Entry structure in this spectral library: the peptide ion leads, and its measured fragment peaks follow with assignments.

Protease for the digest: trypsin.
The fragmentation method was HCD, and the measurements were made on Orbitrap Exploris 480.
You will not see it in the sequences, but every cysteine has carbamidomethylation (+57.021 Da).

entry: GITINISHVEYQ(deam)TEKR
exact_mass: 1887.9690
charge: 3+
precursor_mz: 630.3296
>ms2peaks
120.0803 : 386; 129.1012 : 616; 130.0862 : 137; 136.0749 : 342 Imm-Y; 143.1171 : 1000 a2; 147.1121 : 267; 157.1325 : 221; 159.0759 : 139; 159.0918 : 162; 169.0958 : 150;
169.1321 : 85; 171.1115 : 343 b2; 171.1473 : 97; 173.1280 : 197; 175.1175 : 569 y1; 183.1486 : 101; 185.1275 : 176; 185.1633 : 356; 186.1238 : 88; 187.0704 : 140;
187.1430 : 429; 197.1274 : 124; 199.1794 : 120; 200.1391 : 266; 201.0856 : 99; 201.1218 : 180; 202.0804 : 322; 212.1026 : 77; 213.1594 : 129; 215.1382 : 283;
216.0985 : 85; 217.1356 : 90; 226.1175 : 104; 226.5495 : 878; 227.1735 : 84; 228.1329 : 192; 229.1166 : 111; 242.1494 : 115; 254.1485 : 159 b3-H2O; 272.1612 : 136 b3;
288.1999 : 125; 297.1548 : 70; 299.1708 : 105; 303.2132 : 78 y2; 328.1885 : 106; 329.1825 : 144; 420.4392 : 73; 486.2509 : 148; 533.2964 : 78 y4; 564.0394 : 76;
595.3025 : 95; 620.8373 : 93; 621.3173 : 116; 624.6606 : 104 precursor-NH3+++; 639.3087 : 152 y10++; 645.3228 : 97 y5-NH3; 646.3353 : 70; 696.3520 : 144; 714.3726 : 81; 731.3706 : 72;
748.3612 : 94; 752.8676 : 160 y12++; 753.3701 : 196 y12++ iso1; 781.3685 : 85; 787.4767 : 114; 788.4586 : 96; 801.4080 : 104; 809.4062 : 112 y13++; 821.3982 : 89; 858.4836 : 105;
859.9329 : 235 y14++; 860.4325 : 345 y14++ iso1; 945.5341 : 120; 946.5112 : 117; 954.4437 : 212 y7; 971.4954 : 167; 972.4752 : 164; 1032.5316 : 111; 1046.5155 : 262; 1047.5020 : 91;
1053.5120 : 103 y8; 1058.5800 : 82; 1190.5621 : 129 y9; 1277.6052 : 211 y10; 1460.2690 : 93; 1940.0203 : 94
Confidence in the match: very likely

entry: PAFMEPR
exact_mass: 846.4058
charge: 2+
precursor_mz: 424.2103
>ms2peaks
120.0808 : 247 Imm-F; 141.1023 : 1000 a2; 169.0972 : 662 b2; 174.4773 : 50; 175.1192 : 171 y1; 213.5128 : 48; 226.5563 : 646; 251.1191 : 91; 255.1447 : 267 y2-NH3; 256.1516 : 57;
272.1719 : 967 y2; 316.1649 : 88 b3; 374.2556 : 52; 401.2141 : 88 y3; 521.3188 : 56; 532.2520 : 270 y4; 679.3218 : 954 y5; 750.3607 : 935 y6; 752.3516 : 116; 795.5079 : 51
Confidence in the match: near certain

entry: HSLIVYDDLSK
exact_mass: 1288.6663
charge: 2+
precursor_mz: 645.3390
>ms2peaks
120.0801 : 600; 129.1015 : 1000 y1-H2O; 130.0860 : 220 y1-NH3; 131.1170 : 150; 136.0754 : 787 Imm-Y; 141.1017 : 128; 143.0814 : 107; 143.1172 : 335; 147.1122 : 423 y1; 155.0811 : 145;
157.1336 : 164; 158.0917 : 186; 159.0759 : 223; 159.0912 : 233; 159.1117 : 98; 167.0824 : 102; 168.4886 : 110; 171.1121 : 291; 173.0908 : 113; 173.1278 : 326;
175.1177 : 821; 185.1289 : 156; 185.1642 : 363; 186.1219 : 122; 187.1435 : 213; 197.1030 : 128 a2; 197.1262 : 167; 199.1432 : 125; 201.1225 : 239; 204.1332 : 122;
207.1111 : 204; 213.1586 : 161; 215.1385 : 249; 217.0788 : 107; 225.0972 : 418 b2; 226.5355 : 908; 226.5673 : 497; 229.1195 : 108; 234.1444 : 299 y2; 235.1084 : 144;
242.1471 : 207; 244.1662 : 111; 246.1578 : 126; 249.1588 : 320; 272.1705 : 374; 277.1515 : 142; 338.1807 : 165 b3; 394.1229 : 158 internal YDD; 437.2497 : 150; 462.2549 : 133 y4;
503.2986 : 130; 534.2286 : 122; 550.3373 : 139 b5; 602.3506 : 137; 628.3496 : 152; 632.3284 : 135; 635.8339 : 165; 636.3391 : 299 precursor-H2O++; 702.3742 : 143; 735.3566 : 117;
740.3498 : 211 y6; 758.4543 : 507; 771.3953 : 120; 829.4760 : 323; 847.4392 : 170; 854.4374 : 123; 860.4291 : 141; 865.4451 : 121; 900.5308 : 132; 943.4435 : 159 b8;
952.4893 : 180 y8; 989.4986 : 124; 1014.5571 : 362; 1048.5017 : 241; 1061.5668 : 128; 1086.0560 : 139; 1152.6062 : 184 y10
Confidence in the match: near certain

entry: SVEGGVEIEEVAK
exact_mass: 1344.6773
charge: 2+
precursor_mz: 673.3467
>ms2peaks
120.0805 : 227; 122.2251 : 92; 129.1017 : 706 y1-H2O; 130.0859 : 118 y1-NH3; 136.0754 : 375; 143.1172 : 145; 147.1124 : 263 y1; 157.1337 : 115; 158.0924 : 102; 159.0965 : 123;
159.1122 : 903 a2; 171.1127 : 114; 175.1189 : 525; 185.1290 : 105; 185.1662 : 114; 187.1074 : 334 b2; 201.1233 : 172 y2-NH3; 215.1387 : 116; 216.0975 : 117; 218.1497 : 161 y2;
226.5447 : 1000; 228.1327 : 136; 242.1503 : 99; 244.0936 : 134 internal EGG; 272.1670 : 102; 297.1566 : 107; 315.1228 : 96; 317.2192 : 91 y3; 325.1464 : 96; 446.2258 : 92;
550.2680 : 92; 688.3867 : 137 y6; 717.3665 : 117; 773.3807 : 100; 817.4294 : 261 y7; 1030.5381 : 201 y10; 1159.5865 : 203 y11; 1160.5671 : 118
Confidence in the match: near certain